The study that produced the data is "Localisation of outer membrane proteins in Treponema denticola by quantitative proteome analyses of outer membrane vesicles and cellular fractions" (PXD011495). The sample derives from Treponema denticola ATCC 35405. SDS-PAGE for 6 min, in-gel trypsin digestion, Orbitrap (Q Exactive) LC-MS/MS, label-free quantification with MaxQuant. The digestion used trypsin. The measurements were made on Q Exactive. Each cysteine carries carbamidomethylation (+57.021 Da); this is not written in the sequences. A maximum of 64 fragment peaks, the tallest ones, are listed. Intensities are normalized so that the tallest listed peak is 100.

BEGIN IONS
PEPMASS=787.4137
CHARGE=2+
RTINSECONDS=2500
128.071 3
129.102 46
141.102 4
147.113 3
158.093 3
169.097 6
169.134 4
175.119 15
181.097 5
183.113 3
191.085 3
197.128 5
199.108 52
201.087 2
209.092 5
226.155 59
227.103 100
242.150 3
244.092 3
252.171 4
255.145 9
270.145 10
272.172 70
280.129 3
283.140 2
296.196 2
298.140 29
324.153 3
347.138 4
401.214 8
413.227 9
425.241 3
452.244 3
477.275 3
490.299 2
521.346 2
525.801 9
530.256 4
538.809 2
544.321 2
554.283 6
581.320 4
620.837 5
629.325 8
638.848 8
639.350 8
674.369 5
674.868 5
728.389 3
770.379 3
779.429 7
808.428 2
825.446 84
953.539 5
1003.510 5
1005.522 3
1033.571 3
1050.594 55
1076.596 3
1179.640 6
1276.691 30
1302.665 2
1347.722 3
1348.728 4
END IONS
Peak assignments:
128.071: a1
141.102: internal-AP-28
158.093: y1-17
169.097: internal-AP
169.134: internal-PV-28
175.119: y1
197.128: internal-PV
199.108: a2
209.092: b2-18
226.155: internal-PK
227.103: b2
255.145: y2-17
270.145: a3
272.172: y2
280.129: b3-18
296.196: internal-PVV
298.140: b3
324.153: internal-PEP
401.214: y3
413.227: y7(2+)
425.241: internal-PVVE
477.275: y8(2+)
521.346: internal-PKPVV
525.801: y9(2+)
530.256: y4
554.283: internal-PVVEE
581.320: y10-18(2+)
629.325: y5
638.848: y11(2+)
639.350: y11(2+) isotope
674.369: y12(2+)
674.868: y12(2+) isotope
728.389: y6
825.446: y7
953.539: y8
1033.571: y9-17
1050.594: y9
1179.640: y10
1276.691: y11
1302.665: b12
1347.722: y12
1348.728: y12 isotope
Rank 1: (+26)-EAAPEPKPVVEEPR (prob. 75%); something unlisted (prob. 25%)
Measured neutral mass: 1572.813 Da